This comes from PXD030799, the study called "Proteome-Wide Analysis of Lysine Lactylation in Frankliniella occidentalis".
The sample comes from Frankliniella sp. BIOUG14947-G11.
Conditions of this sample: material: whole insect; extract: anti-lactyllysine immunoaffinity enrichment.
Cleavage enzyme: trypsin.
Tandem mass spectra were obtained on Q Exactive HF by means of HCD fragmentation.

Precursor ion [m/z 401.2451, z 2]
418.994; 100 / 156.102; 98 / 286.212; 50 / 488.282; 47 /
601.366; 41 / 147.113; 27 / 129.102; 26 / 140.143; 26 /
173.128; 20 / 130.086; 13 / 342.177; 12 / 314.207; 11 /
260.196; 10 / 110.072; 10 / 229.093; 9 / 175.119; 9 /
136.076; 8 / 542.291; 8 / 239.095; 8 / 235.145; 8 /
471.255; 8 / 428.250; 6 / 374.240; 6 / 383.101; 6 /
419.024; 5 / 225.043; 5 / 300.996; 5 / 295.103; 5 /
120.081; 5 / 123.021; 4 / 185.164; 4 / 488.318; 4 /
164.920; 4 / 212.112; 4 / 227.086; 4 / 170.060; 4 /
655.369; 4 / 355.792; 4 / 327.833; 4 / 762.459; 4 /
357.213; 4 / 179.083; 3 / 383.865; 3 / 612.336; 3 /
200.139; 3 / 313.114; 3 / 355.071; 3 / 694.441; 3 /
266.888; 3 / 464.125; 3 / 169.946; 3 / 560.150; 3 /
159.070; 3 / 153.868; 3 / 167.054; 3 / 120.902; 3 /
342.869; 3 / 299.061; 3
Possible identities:
- TLVNNLK, low
Precursor neutral mass: 800.476 Da
Peaks accounted for: [(129.102, "y1-H2O"), (130.086, "y1-NH3"), (147.113, "y1"), (260.196, "y2"), (286.212, "a3"), (314.207, "b3"), (342.177, "internal NNL"), (357.213, "y3-NH3"), (374.240, "y3"), (428.250, "b4"), (471.255, "y4-NH3"), (488.282, "y4"), (542.291, "b5")]